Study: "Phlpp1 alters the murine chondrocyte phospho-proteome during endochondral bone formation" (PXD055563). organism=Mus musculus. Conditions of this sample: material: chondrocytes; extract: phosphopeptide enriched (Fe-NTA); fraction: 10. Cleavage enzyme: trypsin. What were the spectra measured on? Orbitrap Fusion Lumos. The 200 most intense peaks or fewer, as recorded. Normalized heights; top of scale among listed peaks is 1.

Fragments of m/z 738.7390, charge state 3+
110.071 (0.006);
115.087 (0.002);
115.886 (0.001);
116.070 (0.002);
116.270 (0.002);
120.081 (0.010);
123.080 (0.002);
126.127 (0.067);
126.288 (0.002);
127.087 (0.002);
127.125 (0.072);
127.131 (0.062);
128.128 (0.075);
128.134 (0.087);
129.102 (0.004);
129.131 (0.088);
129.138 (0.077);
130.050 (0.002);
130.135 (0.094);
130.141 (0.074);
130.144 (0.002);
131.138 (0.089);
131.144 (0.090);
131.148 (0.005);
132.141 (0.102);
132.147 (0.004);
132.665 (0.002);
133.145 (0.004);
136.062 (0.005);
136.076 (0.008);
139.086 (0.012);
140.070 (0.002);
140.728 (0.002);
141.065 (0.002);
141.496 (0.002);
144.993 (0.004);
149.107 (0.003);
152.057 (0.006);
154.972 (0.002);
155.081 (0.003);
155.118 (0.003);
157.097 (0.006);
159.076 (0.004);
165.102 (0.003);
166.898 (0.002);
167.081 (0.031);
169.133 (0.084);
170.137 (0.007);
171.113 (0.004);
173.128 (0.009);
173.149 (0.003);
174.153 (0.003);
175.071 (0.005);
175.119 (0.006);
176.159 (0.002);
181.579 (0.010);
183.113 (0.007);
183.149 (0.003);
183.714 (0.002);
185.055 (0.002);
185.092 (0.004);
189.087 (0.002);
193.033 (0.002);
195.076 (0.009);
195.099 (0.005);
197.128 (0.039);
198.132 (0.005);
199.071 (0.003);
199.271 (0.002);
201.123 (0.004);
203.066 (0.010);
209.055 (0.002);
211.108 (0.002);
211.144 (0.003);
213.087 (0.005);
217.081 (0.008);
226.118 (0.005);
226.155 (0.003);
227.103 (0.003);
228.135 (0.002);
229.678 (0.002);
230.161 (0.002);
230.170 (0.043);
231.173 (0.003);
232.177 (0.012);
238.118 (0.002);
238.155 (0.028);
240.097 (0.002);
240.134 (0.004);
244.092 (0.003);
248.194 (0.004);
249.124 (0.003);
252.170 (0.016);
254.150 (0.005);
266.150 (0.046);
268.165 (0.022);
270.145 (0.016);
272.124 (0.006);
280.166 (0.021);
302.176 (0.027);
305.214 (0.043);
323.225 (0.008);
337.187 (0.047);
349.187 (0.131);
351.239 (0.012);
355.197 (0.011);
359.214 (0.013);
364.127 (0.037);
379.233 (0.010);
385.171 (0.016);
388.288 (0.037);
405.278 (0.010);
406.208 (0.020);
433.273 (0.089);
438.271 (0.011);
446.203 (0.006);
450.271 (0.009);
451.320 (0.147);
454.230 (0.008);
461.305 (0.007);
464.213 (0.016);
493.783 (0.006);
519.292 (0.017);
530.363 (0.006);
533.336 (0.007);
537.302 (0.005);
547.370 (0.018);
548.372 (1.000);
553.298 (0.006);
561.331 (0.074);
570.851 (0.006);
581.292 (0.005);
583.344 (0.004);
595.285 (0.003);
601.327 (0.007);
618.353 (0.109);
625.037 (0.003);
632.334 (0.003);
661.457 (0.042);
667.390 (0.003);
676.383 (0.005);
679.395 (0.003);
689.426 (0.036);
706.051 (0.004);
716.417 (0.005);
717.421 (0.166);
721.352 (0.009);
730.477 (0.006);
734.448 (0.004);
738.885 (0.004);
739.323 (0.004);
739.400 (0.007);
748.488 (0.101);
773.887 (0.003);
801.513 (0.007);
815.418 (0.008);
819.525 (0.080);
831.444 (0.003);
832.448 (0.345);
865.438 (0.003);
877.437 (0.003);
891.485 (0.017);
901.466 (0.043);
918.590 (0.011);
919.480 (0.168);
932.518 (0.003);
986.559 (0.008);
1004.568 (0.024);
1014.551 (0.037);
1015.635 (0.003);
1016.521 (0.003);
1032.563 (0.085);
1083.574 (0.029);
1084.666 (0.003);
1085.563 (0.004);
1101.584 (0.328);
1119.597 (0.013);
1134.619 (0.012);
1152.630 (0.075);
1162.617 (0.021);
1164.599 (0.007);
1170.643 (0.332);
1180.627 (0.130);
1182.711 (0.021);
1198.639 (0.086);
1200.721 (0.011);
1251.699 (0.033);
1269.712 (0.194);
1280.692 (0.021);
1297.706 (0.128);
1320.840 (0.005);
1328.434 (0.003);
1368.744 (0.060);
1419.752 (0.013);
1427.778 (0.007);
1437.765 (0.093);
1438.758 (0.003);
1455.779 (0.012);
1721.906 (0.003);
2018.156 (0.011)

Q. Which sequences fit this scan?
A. (+304.21)-QQGVDSLS(+79.97)PVASLPK(+304.21)
Reliability: confident, 99%

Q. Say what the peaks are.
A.
126.127	tag reporter
127.125	tag reporter
127.131	tag reporter
128.128	tag reporter
128.134	tag reporter
129.102	int(GV-CO)
129.131	tag reporter
129.138	tag reporter
130.135	tag reporter
130.141	tag reporter
130.144	tag reporter
131.138	tag reporter
131.144	tag reporter
131.148	tag reporter
132.141	tag reporter
132.147	tag reporter
133.145	tag reporter
141.065	int(AS-H2O)
157.097	int(GV)
159.076	int(AS)
169.133	int(PV-CO)
170.137	int(PV-CO) M+1
171.113	int(VA)
173.128	int(SL-CO)
175.071	int(DS-CO)
183.113	int(SL-H2O)
183.149	int(LP-CO)
185.055	int(DS-H2O)
197.128	int(PV)
198.132	int(PV) M+1
201.123	int(SL)
203.066	int(DS)
211.144	int(LP)
268.165	int(PVA)
272.124	int(GVD)
305.214	whole tag
355.197	int(PVAS)
364.127	int(S(+79.97)PV)
405.278	a1
433.273	b1
451.320	y1
530.363	y2-H2O
533.336	a2
548.372	y2
561.331	b2
601.327	b3-NH3
618.353	b3
661.457	y3
689.426	a4
717.421	b4
730.477	y4-H2O
748.488	y4
801.513	y5-H2O
815.418	b5-NH3
819.525	y5
832.448	b5
891.485	a6
901.466	b6-H2O
918.590	y6
919.480	b6
1004.568	a7
1014.551	b7-H2O
1032.563	b7
1084.666	y8-H3PO4
1101.584	b8-H3PO4
1198.639	b9-H3PO4
1297.706	b10-H3PO4
1368.744	b11-H3PO4
1455.779	b12-H3PO4